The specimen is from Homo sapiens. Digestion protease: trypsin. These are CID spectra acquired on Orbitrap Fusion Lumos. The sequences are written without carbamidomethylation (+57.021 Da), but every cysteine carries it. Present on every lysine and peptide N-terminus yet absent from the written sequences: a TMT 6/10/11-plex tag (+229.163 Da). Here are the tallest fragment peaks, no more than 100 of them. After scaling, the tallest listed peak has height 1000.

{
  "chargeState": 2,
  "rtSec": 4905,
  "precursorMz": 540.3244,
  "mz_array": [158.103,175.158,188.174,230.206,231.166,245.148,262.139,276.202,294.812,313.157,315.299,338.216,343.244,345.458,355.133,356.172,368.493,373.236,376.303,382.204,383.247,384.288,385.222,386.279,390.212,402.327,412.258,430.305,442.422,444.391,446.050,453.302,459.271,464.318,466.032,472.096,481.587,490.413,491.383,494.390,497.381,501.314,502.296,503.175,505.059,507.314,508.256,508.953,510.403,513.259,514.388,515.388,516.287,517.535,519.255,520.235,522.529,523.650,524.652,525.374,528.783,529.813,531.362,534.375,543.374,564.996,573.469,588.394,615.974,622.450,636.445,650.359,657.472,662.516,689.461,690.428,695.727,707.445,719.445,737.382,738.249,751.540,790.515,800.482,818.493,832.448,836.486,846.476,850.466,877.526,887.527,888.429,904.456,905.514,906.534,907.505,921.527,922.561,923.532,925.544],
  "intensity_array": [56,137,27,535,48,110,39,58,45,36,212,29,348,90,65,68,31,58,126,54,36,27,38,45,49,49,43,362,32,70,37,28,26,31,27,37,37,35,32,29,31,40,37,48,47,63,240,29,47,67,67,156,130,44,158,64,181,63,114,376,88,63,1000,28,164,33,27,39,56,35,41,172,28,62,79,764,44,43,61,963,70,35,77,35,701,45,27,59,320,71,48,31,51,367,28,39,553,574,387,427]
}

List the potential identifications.
LSLFQSR, 99%

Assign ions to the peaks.
262.14 (y2), 390.21 (y3), 650.36 (y5), 737.38 (y6), 343.24 (b1), 543.37 (b3), 690.43 (b4), 818.49 (b5), 905.51 (b6), 519.26 (y4-H2O), 520.24 (y4-NH3), 412.26 (b2-H2O), 525.37 (b3-H2O), 800.48 (b5-H2O), 887.53 (b6-H2O), 515.39 (a3), 877.53 (a6)

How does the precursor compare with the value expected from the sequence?
Using the theoretical m/z of 540.3242, one obtains an error of +0.4 ppm.

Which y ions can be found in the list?
y2, y3, y5 and y6.

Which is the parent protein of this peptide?
F-BAR and double SH3 domains protein 2 (FCHSD2, O94868), residues 177 to 183.